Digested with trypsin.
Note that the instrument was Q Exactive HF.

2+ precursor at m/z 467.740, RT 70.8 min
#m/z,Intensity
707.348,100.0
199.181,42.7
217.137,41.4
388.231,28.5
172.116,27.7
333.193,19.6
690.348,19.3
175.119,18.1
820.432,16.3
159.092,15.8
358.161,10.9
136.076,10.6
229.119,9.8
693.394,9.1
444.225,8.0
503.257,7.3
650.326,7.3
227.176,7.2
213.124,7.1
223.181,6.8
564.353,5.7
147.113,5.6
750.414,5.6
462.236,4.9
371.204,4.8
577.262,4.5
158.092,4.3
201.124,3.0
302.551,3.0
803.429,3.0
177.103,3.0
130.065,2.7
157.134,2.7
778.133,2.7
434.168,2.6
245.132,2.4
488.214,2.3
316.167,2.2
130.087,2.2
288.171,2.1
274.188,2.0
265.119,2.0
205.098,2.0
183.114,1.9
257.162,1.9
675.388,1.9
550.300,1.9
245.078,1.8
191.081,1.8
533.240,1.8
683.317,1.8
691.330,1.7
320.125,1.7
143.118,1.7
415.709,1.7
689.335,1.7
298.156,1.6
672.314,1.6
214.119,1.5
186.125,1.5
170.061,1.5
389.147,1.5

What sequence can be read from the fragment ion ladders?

In neutral form, the 2+ precursor at m/z 467.740 has a mass of 933.465 Da.

y series read C-terminus first; origin at water plus a proton (19.018):
y1 147.113: +128.095 = K
y2 333.193: +186.080 = W
y3 462.236: +129.043 = E
y4 577.262: +115.026 = D
y5 690.348: +113.086 = L/I
y6 803.429: +113.081 = L/I
Intact peptide (MH+) less the final y ion: 131.04 = M

The sequence assigned to this spectrum is MILDEWK, and its computed mass is 933.463 Da. Caveat: nothing in these steps tells L from I.

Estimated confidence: confident
Ion assignments:
217.14	a2
333.19	y2
690.35	y5
159.09	W immonium
358.16	int LDE
444.23	y3-H2O
147.11	y1
462.24	y3
577.26	y4
803.43	y6
245.13	b2
316.17	y2-NH3
130.09	y1-NH3